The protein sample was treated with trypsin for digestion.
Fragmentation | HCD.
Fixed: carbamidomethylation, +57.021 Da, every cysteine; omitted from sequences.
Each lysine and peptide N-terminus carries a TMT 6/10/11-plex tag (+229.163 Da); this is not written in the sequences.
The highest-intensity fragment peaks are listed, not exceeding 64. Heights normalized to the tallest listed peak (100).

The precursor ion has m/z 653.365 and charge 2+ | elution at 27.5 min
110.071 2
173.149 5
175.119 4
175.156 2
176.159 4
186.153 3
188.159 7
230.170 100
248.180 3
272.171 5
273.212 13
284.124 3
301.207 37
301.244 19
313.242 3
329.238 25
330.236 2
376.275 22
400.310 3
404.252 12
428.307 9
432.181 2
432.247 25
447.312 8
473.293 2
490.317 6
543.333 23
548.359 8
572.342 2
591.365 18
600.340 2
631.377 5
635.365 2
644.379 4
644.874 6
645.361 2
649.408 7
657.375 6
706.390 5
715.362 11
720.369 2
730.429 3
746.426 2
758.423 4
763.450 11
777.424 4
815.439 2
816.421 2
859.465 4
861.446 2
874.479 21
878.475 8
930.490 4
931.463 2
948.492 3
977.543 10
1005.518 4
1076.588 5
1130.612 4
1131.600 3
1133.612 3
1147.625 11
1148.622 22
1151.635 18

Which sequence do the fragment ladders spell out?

The neutral mass is 1304.715 Da for the 2+ precursor at m/z 653.365.

From a start of water plus a proton (19.018), the y ions read from the C-terminal end:
y1 376.275: +357.257 = K(+229.16)
y2 490.317: +114.042 = N
y3 591.365: +101.048 = T
y4 706.390: +115.025 = D
y5 777.424: +71.034 = A
y6 874.479: +97.055 = P
y7 1005.518: +131.039 = M
Beyond the last y ion, up to the whole peptide (MH+): 300.20 = A with the terminal +229.16

The b ladder begins at 1.007 (a proton) and is read from the N-terminus:
b1 301.207: +300.200 = A with the terminal +229.16
b2 432.247: +131.040 = M
b4 600.340: +168.093 = a gap consistent with A + P
b5 715.362: +115.022 = D
Going from the last b ion to the whole peptide (MH+ minus water): 572.35 = residues not identified by this step

The match is the peptide AMPADTNK. Its calculated mass is 1304.716 Da.

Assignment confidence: firm
Fragment matches: [(376.275, "y1"), (490.317, "y2"), (591.365, "y3"), (706.390, "y4"), (777.424, "y5"), (874.479, "y6"), (1005.518, "y7"), (301.207, "b1"), (432.247, "b2"), (600.340, "b4"), (715.362, "b5"), (473.293, "y2-NH3"), (273.212, "a1"), (404.252, "a2"), (572.342, "a4"), (284.124, "int. PAD"), (230.170, "intact tag")]